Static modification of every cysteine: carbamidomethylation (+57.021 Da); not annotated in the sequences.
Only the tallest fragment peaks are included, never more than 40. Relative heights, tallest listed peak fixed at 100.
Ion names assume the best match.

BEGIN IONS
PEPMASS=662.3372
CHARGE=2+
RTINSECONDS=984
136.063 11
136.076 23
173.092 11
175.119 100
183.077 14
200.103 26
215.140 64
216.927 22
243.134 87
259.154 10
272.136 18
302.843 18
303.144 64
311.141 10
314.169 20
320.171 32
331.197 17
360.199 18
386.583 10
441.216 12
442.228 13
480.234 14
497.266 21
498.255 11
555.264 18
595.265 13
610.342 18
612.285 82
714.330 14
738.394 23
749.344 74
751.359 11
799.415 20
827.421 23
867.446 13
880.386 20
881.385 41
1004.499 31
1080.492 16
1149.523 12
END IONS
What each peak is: 136.08 [imm(Y)], 175.12 [y1], 272.14 [y2-NH3], 303.14 [b2-NH3], 320.17 [b2], 360.20 [y3], 480.23 [y4-NH3], 497.27 [y4], 610.34 [y5], 714.33 [b5], 738.39 [y6], 799.42 [a6], 827.42 [b6], 867.45 [y7], 1004.50 [y8]
Assignment: YRHEQLHANR 99%
Mods: none | Calculated mass: 1322.6592 Da | Precursor error: +0.5 ppm | Backbone bonds with an ion: 7 of 9 | From protein: Arginine--tRNA ligase (argS, B4ETN5)
Likely co-fragmented peptide: LEAQMHGGGHER (2+), giving 243.13 [b2], 314.17 [b3], 442.23 [b4], 555.26 [y5], 612.29 [y6], 749.34 [y7], 880.39 [y8]

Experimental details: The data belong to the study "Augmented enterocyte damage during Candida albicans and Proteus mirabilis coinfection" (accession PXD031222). The study's record names Candida albicans and Proteus mirabilis HI4320. Conditions of this sample: strain: HI4320; medium: KBM cell culture medium; treatment: none (unconditioned medium); time: 5 h. Digestion of the proteins employed trypsin. Measurements were performed with Q Exactive HF as the instrument.